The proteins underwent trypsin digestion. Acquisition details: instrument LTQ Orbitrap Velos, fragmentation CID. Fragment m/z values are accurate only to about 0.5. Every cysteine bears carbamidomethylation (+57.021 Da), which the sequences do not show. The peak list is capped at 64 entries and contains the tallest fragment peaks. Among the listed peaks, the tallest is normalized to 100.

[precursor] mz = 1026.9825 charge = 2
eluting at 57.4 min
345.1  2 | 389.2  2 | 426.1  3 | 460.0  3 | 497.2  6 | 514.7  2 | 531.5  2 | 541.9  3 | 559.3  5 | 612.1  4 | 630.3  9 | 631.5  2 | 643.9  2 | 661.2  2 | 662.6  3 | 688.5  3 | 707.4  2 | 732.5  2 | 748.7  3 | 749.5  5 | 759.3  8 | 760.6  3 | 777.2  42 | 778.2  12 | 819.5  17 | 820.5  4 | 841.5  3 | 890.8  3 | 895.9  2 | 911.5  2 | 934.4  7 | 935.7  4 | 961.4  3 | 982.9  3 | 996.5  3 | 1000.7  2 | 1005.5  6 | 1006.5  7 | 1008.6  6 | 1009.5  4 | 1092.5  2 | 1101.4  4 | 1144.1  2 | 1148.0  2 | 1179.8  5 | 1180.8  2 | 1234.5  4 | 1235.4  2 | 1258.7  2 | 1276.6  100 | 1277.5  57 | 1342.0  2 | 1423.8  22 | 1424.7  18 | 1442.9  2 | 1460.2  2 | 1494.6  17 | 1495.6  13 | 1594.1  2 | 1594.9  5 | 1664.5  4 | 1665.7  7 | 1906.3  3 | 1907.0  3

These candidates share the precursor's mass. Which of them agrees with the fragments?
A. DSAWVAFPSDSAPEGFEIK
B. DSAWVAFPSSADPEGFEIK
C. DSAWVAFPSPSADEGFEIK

It's B: DSAWVAFPSSADPEGFEIK. Matches (b and y ions) = 18 for A, 20 for B and 16 for C.

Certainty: almost certain
Peaks accounted for: 389.2 y3; 819.5 y7; 934.4 y8; 1005.5 y9; 1092.5 y10; 1276.6 y12; 1423.8 y13; 1494.6 y14; 460.0 b4; 559.3 b5; 630.3 b6; 777.2 b7; 961.4 b9; 1234.5 b12; 1907.0 b18; 1258.7 y12-H2O; 612.1 b6-H2O; 759.3 b7-H2O; 1101.4 b11-H2O; 749.5 a7; 631.5 b6+i; 778.2 b7+i; 820.5 y7+i; 1235.4 b12+i; 1277.5 y12+i; 1424.7 y13+i; 1495.6 y14+i